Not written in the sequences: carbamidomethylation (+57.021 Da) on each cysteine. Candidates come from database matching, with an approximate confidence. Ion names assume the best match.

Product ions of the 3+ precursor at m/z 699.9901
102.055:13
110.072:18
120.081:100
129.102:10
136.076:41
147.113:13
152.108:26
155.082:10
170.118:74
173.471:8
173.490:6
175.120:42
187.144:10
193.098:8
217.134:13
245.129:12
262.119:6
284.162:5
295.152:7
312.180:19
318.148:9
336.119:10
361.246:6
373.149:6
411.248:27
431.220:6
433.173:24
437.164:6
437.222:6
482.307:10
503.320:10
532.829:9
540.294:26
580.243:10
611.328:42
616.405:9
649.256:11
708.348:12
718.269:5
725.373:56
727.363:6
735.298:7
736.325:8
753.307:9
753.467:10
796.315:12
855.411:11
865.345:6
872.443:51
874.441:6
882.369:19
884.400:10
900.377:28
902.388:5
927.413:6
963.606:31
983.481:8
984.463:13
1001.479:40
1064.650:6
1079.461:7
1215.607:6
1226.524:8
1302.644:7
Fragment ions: immonium E at 102.055, immonium H at 110.072, immonium F at 120.081, immonium Y at 136.076, internal-PG at 155.082, y1 at 175.120, a2 at 217.134, b2 at 245.129, internal-FN at 262.119, y2-NH3 at 295.152, y2 at 312.180, internal-PGY at 318.148, internal-GYD at 336.119, y3 at 411.248, internal-PGYD at 433.173, y4 at 540.294, b5 at 580.243, y5 at 611.328, b6-H2O at 649.256, y6-NH3 at 708.348, y6 at 725.373, b7 at 796.315, y7-NH3 at 855.411, b8-H2O at 865.345, y7 at 872.443, y15++ at 927.413, y8-H2O at 983.481, y8-NH3 at 984.463, y8 at 1001.479, b9-H2O at 1079.461, y9 at 1215.607, b10 at 1226.524, y10 at 1302.644
What it could be:
1. FPGYDSESK(hib)EFNAEVHR	0.90
Modified residues: hydroxyisobutyrylation on K9; Molecular formula: C93H132N24O32; Theoretical neutral mass: 2096.9439 Da; Error: +2.2 ppm; Explained intensity: 64%; Backbone bonds with an ion: 12 of 16; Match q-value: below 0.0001; Protein: Large ribosomal subunit protein uL18 (Rpl5, P47962); Species: Mus musculus; Measured neutral mass: 2096.948 Da

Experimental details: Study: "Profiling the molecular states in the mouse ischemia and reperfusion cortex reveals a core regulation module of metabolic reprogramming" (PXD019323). Organism of origin: Mus musculus. Digestion was done with trypsin. Spectra from Q Exactive Plus, fragmentation method HCD.